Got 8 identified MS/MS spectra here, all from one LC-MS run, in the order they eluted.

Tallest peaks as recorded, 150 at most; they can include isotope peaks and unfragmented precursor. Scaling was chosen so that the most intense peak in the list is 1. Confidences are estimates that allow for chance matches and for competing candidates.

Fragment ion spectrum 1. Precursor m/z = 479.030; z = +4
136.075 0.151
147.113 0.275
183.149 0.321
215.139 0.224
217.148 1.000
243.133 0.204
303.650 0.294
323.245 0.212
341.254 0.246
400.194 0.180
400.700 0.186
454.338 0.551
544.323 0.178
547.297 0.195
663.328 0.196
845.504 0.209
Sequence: KIVLENEIETQKELVK
Reliability: 90%
Elemental formula: C85H149N21O28; Theoretical neutral mass: 1912.0881 Da; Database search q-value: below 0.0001; Source protein: Arginine repressor (argR, A0AAX1K169); Position in protein: 12-27
Identified fragments: y1 = 147.113 | b3-H2O = 323.245 | b3 = 341.254 | b4 = 454.338 | y9 2+ = 544.323 | y7 = 845.504

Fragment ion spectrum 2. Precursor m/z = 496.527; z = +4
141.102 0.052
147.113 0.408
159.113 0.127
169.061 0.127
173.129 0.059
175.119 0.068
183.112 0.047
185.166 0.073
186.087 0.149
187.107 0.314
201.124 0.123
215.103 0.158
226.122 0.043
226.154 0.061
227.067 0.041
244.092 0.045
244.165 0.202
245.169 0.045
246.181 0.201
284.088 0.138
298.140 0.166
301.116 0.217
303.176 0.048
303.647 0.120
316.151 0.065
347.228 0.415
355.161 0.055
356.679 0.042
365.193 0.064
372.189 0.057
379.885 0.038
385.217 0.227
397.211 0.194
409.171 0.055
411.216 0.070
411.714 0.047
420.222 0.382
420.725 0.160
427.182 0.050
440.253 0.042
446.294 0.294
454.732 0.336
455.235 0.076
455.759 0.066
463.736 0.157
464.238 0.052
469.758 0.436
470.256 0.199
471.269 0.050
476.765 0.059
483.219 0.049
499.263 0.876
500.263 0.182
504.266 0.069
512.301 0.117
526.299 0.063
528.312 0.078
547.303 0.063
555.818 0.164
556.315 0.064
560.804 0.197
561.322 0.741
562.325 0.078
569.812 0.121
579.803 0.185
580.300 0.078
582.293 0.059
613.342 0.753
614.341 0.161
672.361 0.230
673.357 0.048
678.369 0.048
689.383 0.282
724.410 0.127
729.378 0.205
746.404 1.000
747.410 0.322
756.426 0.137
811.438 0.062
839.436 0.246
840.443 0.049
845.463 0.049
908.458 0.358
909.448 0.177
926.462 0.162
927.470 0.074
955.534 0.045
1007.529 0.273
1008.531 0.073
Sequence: RVENPKDVLSVGQDVTVK
Reliability: 99%
Elemental formula: C85H147N25O29; Theoretical neutral mass: 1982.0797 Da; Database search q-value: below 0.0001; Source protein: 30S ribosomal protein S1 (rpsA, A0AAX1K3H4); Position in protein: 315-332
Identified fragments: y1 = 147.113 | int. SV-CO = 159.113 | int. LS-CO = 173.129 | int. LS-H2O = 183.112 | int. GQ = 186.087 | int. SV = 187.107 | int. LS = 201.124 | int. DV = 215.103 | int. PK = 226.154 | int. EN = 244.092 | y2 = 246.181 | int. DVT-H2O = 298.140 | int. GQD = 301.116 | int. DVT = 316.151 | y3 = 347.228 | y7-NH3 2+ = 365.193 | int. SVGQ = 372.189 | b3 = 385.217 | b7-H2O 2+ = 411.216 | b7-H2O 2+ isotope = 411.714 | b7 2+ = 420.222 | b7 2+ isotope = 420.725 | int. PKDV = 440.253 | y4 = 446.294 | b8 2+ = 469.758 | b8 2+ isotope = 470.256 | a4 = 471.269 | b4 = 499.263 | b4 isotope = 500.263 | b9 2+ = 526.299 | b10-H2O 2+ = 560.804 | y5 = 561.322 | y5 isotope = 562.325 | b10 2+ = 569.812 | y6-NH3 = 672.361 | y6 = 689.383 | b6 = 724.410 | y7-NH3 = 729.378 | y7 = 746.404 | y7 isotope = 747.410 | a7 = 811.438 | b7 = 839.436 | b7 isotope = 840.443 | y8 = 845.463

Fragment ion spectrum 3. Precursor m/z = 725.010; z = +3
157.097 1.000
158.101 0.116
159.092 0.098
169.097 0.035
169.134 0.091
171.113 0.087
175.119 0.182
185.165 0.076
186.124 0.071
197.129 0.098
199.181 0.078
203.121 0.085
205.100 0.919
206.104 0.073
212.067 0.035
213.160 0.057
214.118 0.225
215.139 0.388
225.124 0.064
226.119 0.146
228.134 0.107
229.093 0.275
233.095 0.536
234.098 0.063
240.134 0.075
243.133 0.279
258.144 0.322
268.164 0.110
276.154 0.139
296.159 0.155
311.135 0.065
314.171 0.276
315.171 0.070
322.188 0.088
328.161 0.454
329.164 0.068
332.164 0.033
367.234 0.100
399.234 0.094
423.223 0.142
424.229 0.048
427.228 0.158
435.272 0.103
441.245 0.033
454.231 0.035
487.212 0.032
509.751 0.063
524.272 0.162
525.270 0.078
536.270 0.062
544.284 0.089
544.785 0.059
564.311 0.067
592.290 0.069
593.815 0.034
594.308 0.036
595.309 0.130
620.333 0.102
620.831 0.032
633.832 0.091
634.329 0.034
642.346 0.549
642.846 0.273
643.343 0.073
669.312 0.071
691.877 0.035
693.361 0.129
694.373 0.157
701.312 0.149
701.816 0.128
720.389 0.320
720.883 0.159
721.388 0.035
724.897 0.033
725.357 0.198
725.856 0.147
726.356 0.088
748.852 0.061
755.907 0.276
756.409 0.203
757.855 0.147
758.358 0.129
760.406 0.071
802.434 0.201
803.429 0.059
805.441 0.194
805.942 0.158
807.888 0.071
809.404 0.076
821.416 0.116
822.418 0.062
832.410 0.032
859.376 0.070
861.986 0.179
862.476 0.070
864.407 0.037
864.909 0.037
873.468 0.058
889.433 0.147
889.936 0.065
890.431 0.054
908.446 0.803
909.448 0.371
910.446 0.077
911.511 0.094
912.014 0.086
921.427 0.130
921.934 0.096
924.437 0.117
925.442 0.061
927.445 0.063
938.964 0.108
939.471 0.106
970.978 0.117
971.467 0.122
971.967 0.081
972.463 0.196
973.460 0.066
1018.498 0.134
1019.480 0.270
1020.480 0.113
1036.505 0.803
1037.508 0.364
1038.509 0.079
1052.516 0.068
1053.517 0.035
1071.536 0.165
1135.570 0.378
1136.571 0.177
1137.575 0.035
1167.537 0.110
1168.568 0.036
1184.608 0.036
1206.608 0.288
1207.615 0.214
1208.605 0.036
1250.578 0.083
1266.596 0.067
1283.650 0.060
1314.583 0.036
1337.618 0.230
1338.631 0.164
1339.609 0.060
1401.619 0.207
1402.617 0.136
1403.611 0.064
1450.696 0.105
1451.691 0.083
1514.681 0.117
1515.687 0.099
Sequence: TMVNNVISM(+15.99)DKDDVATFEK
Reliability: 99%
Elemental formula: C91H149N23O34S2; Theoretical neutral mass: 2172.0079 Da; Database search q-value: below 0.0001; Source protein: PTS system mannose-specific EIIAB component (IGS65_009095, A0AAX1K2V9); Position in protein: 281-299
Identified fragments: a2 = 205.100 | a2 isotope = 206.104 | b2 = 233.095 | b2 isotope = 234.098 | y2-H2O = 258.144 | y2 = 276.154 | int. VNN = 328.161 | int. VNN isotope = 329.164 | b3 = 332.164 | y3 = 423.223 | y3 isotope = 424.229 | int. VNNV = 427.228 | int. NNVI = 441.245 | y4 = 524.272 | y5 = 595.309 | y12-CH4SO 2+ = 669.312 | y6 = 694.373 | y12 2+ = 701.312 | y12 2+ isotope = 701.816 | y13-CH4SO 2+ = 725.856 | y13-CH4SO 2+ isotope = 726.356 | y13-H2O 2+ = 748.852 | y13 2+ = 757.855 | y13 2+ isotope = 758.358 | y7 = 809.404 | y15-CH4SO 2+ = 832.410 | y15 2+ = 864.407 | y15 2+ isotope = 864.909 | y16-CH4SO 2+ = 889.433 | y16-CH4SO 2+ isotope = 889.936 | y16-CH4SO 2+ 2nd isotope = 890.431 | y16 2+ = 921.427 | y16 2+ isotope = 921.934 | y8 = 924.437 | y8 isotope = 925.442 | y17-CH4SO 2+ = 938.964 | y17-CH4SO 2+ isotope = 939.471 | y17 2+ = 970.978 | y18 2+ = 1036.505 | y9 = 1052.516 | y9 isotope = 1053.517 | y10 = 1167.537 | y11 = 1314.583 | y12-CH4SO = 1337.618 | y12-CH4SO isotope = 1338.631 | y12 = 1401.619 | y12 isotope = 1402.617 | y12 2nd isotope = 1403.611 | y13-CH4SO = 1450.696 | y13-CH4SO isotope = 1451.691 | y13 = 1514.681 | y13 isotope = 1515.687
Further peaks fit a co-eluting peptide: ELAVQSQEELFR (2+, m/z 724.87): y1 = 175.119 | b2 = 243.133 | b3 = 314.171 | y2 = 322.188 | y3 = 435.272 | y4 = 564.311 | y6 = 821.416 | y7 = 908.446 | y9 = 1135.570 | y10 = 1206.608

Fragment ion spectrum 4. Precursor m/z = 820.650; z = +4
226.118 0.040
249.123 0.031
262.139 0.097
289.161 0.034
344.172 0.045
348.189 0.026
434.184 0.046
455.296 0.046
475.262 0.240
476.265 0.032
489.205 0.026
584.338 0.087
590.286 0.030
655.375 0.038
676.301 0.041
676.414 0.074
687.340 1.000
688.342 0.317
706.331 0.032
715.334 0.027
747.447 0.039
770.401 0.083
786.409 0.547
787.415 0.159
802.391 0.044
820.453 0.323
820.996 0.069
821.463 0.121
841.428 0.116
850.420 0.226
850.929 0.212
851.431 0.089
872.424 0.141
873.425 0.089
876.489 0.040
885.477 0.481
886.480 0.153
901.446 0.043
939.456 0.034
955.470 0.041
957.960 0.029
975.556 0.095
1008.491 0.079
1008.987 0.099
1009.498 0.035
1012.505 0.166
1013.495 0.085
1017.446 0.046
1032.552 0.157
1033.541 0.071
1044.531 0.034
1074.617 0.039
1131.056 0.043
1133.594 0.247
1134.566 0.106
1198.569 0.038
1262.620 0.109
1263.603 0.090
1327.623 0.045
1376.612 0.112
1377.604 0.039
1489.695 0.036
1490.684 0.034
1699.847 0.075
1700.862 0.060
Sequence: DKQGQMLAFSSATNTPIISINRDDLEGDDK
Reliability: 90%
Elemental formula: C137H223N39O52S; Theoretical neutral mass: 3278.5725 Da; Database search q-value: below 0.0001; Source protein: ABC transporter ATP-binding protein (rgpDc, O82876); Position in protein: 357-386
Identified fragments: b2-H2O = 226.118 | y2 = 262.139 | y4 = 434.184 | y6 = 676.301 | y15-H2O 2+ = 841.428 | y15 2+ = 850.420 | y15 2+ isotope = 850.929 | y15 2+ 2nd isotope = 851.431 | b8 = 872.424 | b8 isotope = 873.425 | y17 2+ = 957.960 | y18 2+ = 1008.491 | y18 2+ isotope = 1008.987 | y18 2+ 2nd isotope = 1009.498 | y21 2+ = 1131.056 | y12 = 1376.612 | y12 isotope = 1377.604 | y13 = 1489.695 | y15 = 1699.847 | y15 isotope = 1700.862

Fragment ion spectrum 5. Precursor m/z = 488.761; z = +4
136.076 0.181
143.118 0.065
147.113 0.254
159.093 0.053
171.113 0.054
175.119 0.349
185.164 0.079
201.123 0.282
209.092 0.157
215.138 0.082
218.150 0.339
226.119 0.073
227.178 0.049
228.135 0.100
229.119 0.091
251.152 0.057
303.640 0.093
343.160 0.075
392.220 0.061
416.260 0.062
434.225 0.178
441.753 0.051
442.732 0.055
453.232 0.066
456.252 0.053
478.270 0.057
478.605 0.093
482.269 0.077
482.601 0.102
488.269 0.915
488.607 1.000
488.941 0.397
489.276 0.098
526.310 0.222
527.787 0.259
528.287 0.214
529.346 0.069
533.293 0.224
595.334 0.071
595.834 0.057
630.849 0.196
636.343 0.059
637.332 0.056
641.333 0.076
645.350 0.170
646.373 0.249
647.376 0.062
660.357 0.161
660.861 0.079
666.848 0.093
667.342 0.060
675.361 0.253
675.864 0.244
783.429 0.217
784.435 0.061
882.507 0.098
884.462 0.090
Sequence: VNKEDLEEIVHLVSEAK
Reliability: 99%
Elemental formula: C85H142N22O30; Theoretical neutral mass: 1951.0262 Da; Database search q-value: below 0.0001; Source protein: NADP-dependent oxidoreductase (IGS65_004395, A0AAX1K4L8); Position in protein: 244-260
Identified fragments: y1 = 147.113 | y2-NH3 = 201.123 | y2 = 218.150 | y7 2+ = 392.220 | y4 = 434.225 | y8 2+ = 441.753 | y12 3+ = 456.252 | y5 = 533.293 | y6 = 646.373 | y6 isotope = 647.376 | y12-NH3 2+ = 675.361 | y12-NH3 2+ isotope = 675.864 | y7 = 783.429 | y7 isotope = 784.435 | y8 = 882.507

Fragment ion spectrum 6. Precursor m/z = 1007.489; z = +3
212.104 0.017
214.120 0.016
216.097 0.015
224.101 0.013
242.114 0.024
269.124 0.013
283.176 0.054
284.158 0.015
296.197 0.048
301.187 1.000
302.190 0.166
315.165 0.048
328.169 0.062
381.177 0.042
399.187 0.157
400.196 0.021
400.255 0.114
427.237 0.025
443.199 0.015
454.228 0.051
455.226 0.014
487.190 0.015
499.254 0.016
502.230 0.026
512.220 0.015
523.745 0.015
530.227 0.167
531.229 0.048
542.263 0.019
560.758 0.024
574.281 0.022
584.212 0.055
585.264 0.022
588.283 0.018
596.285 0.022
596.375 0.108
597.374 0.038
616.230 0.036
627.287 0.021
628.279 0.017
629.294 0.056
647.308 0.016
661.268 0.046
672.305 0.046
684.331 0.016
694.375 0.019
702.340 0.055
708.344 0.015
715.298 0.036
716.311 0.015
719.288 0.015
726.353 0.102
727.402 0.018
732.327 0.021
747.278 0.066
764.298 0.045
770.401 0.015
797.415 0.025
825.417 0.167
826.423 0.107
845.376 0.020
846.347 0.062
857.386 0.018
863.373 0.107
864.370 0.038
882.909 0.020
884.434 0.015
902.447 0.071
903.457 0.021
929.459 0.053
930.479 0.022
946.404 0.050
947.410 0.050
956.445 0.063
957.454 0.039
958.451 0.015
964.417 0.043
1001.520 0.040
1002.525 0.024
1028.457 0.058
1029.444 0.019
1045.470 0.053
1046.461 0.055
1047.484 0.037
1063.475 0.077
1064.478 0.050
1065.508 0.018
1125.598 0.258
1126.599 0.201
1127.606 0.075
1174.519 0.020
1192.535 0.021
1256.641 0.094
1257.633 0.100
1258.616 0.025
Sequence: MSGPNNYVTVGATSATNVMPVSDMPVVPGK
Reliability: 90%
Elemental formula: C129H210N34O43S3; Theoretical neutral mass: 3019.4453 Da; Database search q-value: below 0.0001; Source protein: Surface protein adhesin (spaP, C9E3B4); Position in protein: 776-805
Identified fragments: int. PN = 212.104 | int. NV = 214.120 | int. TN = 216.097 | int. SGP-H2O = 224.101 | int. SGP = 242.114 | int. GPN = 269.124 | y3-H2O = 283.176 | y3-NH3 = 284.158 | int. PVV = 296.197 | y3 = 301.187 | y3 isotope = 302.190 | int. TNV = 315.165 | int. VMP = 328.169 | int. PVSD = 399.187 | y4 = 400.255 | int. VMPV = 427.237 | b5 = 487.190 | int. PVSDM = 530.227 | int. PVSDM isotope = 531.229 | b6-NH3 = 584.212 | y6 = 596.375 | y6 isotope = 597.374 | y7 = 727.402 | b7-NH3 = 747.278 | b7 = 764.298 | y8-NH3 = 825.417 | y8-NH3 isotope = 826.423 | b8-H2O = 845.376 | b8-NH3 = 846.347 | b8 = 863.373 | b8 isotope = 864.370 | y9 = 929.459 | b9-H2O = 946.404 | b9-H2O isotope = 947.410 | b9 = 964.417 | b10-H2O = 1045.470 | b10-NH3 = 1046.461 | b10 = 1063.475 | b10 isotope = 1064.478 | y11 = 1125.598 | y11 isotope = 1126.599 | y11 2nd isotope = 1127.606 | b12-NH3 = 1174.519 | y12 = 1256.641 | y25-H2O 2+ = 1258.616

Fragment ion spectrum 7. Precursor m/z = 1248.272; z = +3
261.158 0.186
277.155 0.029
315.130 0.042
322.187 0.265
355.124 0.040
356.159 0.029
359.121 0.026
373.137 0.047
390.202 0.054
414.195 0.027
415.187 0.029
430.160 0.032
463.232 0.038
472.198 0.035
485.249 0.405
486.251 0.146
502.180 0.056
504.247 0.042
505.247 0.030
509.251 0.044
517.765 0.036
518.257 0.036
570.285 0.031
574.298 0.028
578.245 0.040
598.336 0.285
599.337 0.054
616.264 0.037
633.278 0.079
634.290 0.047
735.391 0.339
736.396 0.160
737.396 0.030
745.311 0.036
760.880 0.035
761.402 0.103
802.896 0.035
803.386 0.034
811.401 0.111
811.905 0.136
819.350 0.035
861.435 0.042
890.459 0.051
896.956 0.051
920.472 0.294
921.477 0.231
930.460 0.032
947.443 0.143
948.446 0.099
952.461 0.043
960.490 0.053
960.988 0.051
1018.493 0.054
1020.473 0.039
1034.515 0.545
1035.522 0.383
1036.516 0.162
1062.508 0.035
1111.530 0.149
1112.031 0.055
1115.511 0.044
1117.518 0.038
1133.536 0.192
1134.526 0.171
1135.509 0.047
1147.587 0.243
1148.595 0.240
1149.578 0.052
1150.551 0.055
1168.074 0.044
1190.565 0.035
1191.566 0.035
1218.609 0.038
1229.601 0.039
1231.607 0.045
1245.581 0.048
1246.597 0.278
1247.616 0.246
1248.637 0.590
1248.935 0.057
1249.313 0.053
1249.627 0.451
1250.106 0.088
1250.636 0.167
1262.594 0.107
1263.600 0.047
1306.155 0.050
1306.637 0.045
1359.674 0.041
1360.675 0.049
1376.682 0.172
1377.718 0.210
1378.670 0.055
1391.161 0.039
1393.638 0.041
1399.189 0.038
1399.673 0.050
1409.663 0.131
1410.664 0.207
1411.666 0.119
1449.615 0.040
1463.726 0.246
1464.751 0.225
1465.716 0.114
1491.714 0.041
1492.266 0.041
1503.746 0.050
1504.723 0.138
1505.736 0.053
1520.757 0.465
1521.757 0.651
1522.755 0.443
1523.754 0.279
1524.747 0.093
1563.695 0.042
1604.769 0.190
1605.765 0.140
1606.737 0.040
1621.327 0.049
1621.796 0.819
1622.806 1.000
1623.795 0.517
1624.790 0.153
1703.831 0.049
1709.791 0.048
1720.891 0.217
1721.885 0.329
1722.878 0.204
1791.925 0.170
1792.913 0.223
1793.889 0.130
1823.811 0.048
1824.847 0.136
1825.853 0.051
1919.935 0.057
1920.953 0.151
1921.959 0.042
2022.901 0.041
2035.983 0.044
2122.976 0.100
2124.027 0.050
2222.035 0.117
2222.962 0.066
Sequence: FIENEEGKWLYLGEDGAAVTGSQTINGQHLYFR
Reliability: 99%
Elemental formula: C169H248N44O53; Theoretical neutral mass: 3741.8063 Da; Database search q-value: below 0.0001; Source protein: Glucosyltransferase-I (gtfB, P08987); Position in protein: 1217-1249
Identified fragments: b2 = 261.158 | int. LY = 277.155 | int. DGAA = 315.130 | y2 = 322.187 | int. ENE-H2O = 355.124 | int. GEDG = 359.121 | int. ENE = 373.137 | b3 = 390.202 | int. WLY = 463.232 | y3 = 485.249 | y3 isotope = 486.251 | int. ENEE = 502.180 | b4 = 504.247 | y8-NH3 2+ = 509.251 | y8 2+ = 517.765 | y9 2+ = 574.298 | y4 = 598.336 | y4 isotope = 599.337 | b5-NH3 = 616.264 | b5 = 633.278 | y5 = 735.391 | y5 isotope = 736.396 | y5 2nd isotope = 737.396 | b6-NH3 = 745.311 | y13 2+ = 760.880 | y14-NH3 2+ = 802.896 | y14 2+ = 811.401 | y14 2+ isotope = 811.905 | b7 = 819.350 | y7 = 920.472 | y7 isotope = 921.477 | b8 = 947.443 | b8 isotope = 948.446 | y18 2+ = 960.490 | y18 2+ isotope = 960.988 | y8 = 1034.515 | y8 isotope = 1035.522 | y8 2nd isotope = 1036.516 | b9-H2O = 1115.511 | b9 = 1133.536 | y9 = 1147.587 | y9 isotope = 1148.595 | a10 = 1218.609 | b10-NH3 = 1229.601 | y10-NH3 = 1231.607 | b10 = 1246.597 | y11-NH3 = 1359.674 | y11-NH3 isotope = 1360.675 | y11 = 1376.682 | b11 = 1409.663 | b11 isotope = 1410.664 | b11 2nd isotope = 1411.666 | y12 = 1463.726 | y13-NH3 = 1503.746 | b28 2+ = 1504.723 | y13 = 1520.757 | y13 isotope = 1521.757 | y13 2nd isotope = 1522.755 | y13 3rd isotope = 1523.754 | y14-NH3 = 1604.769 | y14-NH3 isotope = 1605.765 | y14 = 1621.796 | y14 isotope = 1622.806 | y14 2nd isotope = 1623.795 | y14 3rd isotope = 1624.790 | y15-NH3 = 1703.831 | y15 = 1720.891 | y15 isotope = 1721.885 | y15 2nd isotope = 1722.878 | y16 = 1791.925 | y16 isotope = 1792.913 | b15 = 1823.811 | y18 = 1919.935 | b18 = 2022.901

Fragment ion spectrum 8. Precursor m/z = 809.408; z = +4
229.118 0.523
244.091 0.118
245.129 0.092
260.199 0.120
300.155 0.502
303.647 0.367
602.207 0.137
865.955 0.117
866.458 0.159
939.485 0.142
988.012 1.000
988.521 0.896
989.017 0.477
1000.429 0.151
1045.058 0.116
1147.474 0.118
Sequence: DLAVDAGDQDFLPFTDIEESVREDIALLK
Reliability: 90%
Elemental formula: C143H224N34O51; Theoretical neutral mass: 3233.5980 Da; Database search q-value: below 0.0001; Source protein: carbonic anhydrase (IGS65_006230, A0AAX1K1F6); Position in protein: 109-137
Identified fragments: b2 = 229.118 | int. DQ = 244.091 | int. PF = 245.129 | y2 = 260.199 | b3 = 300.155 | y15 2+ = 865.955 | y15 2+ isotope = 866.458 | y16 2+ = 939.485 | y17 2+ = 988.012 | y17 2+ isotope = 988.521 | y17 2+ 2nd isotope = 989.017 | b10 = 1000.429 | b11 = 1147.474

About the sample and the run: Sampled organism(s): Streptococcus mutans serotype C. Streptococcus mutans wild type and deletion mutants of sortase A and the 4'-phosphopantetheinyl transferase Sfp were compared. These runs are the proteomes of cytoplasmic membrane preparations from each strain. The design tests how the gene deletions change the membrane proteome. The sample: material: cytoplasmic membrane; medium: Terleckyj defined medium; genotype: srtA deletion. The proteins had been digested by trypsin. Instrument for these spectra: Q Exactive HF.